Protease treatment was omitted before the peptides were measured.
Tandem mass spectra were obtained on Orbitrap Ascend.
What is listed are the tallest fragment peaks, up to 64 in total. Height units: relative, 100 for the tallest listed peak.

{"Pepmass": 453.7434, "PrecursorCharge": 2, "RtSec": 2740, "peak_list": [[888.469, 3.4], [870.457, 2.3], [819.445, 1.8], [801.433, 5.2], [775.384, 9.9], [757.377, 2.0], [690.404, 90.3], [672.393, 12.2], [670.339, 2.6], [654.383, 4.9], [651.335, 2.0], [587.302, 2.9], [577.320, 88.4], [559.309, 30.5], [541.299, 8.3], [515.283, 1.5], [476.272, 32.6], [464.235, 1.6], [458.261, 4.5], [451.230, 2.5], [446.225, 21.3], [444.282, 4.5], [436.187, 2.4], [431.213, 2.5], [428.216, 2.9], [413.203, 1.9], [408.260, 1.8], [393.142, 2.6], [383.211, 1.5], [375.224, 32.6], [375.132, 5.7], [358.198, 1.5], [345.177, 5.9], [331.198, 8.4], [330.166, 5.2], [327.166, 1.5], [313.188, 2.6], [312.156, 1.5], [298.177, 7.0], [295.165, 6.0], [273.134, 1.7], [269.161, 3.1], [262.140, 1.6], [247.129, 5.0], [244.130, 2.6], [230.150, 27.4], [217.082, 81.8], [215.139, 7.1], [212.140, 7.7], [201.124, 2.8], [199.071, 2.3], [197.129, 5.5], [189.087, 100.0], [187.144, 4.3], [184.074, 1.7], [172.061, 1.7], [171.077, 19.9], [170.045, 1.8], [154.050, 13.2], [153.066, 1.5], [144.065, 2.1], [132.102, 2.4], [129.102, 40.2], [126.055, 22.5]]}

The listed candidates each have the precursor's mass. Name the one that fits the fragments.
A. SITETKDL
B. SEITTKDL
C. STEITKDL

B

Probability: 99%
Peak annotations:
189.087: a2
690.404: y6
577.320: y5
217.082: b2
476.272: y4
375.224: y3
559.309: y5-H2O
230.150: internal TK
446.225: internal TTKD
672.393: y6-H2O
775.384: b7
331.198: internal TTK
212.140: internal TK-H2O
215.139: internal IT
345.177: internal TKD
197.129: internal IT-H2O
330.166: b3
801.433: y7-H2O
247.129: y2
458.261: y4-H2O
444.282: internal ITTK
187.144: internal IT-CO
313.188: internal TTK-H2O
244.130: internal KD
431.213: b4
132.102: y1
199.071: b2-H2O
757.377: b7-H2O
413.203: b4-H2O
819.445: y7
312.156: b3-H2O
358.198: y3-NH3
327.166: internal TKD-H2O